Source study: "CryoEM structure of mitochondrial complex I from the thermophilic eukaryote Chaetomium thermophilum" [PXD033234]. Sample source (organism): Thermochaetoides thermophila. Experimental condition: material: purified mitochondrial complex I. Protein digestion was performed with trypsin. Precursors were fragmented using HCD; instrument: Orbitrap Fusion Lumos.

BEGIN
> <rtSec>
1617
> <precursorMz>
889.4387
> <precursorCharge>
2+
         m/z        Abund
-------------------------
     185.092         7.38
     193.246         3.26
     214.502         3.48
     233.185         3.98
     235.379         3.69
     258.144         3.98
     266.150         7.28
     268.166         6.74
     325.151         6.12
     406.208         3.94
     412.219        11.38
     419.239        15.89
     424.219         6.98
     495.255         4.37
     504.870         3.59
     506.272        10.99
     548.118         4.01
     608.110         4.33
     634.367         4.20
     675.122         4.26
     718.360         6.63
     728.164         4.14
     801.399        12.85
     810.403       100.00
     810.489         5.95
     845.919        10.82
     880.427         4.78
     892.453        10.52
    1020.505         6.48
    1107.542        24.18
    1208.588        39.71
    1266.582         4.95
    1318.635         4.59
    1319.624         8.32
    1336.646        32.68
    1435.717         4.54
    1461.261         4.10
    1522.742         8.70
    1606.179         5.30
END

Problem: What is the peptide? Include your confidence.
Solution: SAPSVQTSQEEKSPFR, probability 0.99

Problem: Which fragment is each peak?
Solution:
ion	m/z
y3	419.239
y4	506.272
y5	634.367
y7	892.453
y8	1020.505
y9	1107.542
y10	1208.588
y11	1336.646
y12	1435.717
y12++	718.360
y13	1522.742
y14++	810.403
y15++	845.919
y11-H2O	1318.635
y11-NH3	1319.624
y14-H2O++	801.399
b4-H2O	325.151
b5-H2O	424.219
p-H2O++	880.427
PS internal	185.092
EK internal	258.144
PSVQ internal	412.219

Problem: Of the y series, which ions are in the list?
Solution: y3, y4, y5, y7, y8, y9, y10, y11, y12, y13, y14 and y15.

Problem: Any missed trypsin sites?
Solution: 1, located after K12.

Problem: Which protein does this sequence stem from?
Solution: Serine-threonine rich protein (CTHT_0037230, G0S7W5, Chaetomium thermophilum), residues 412 to 427.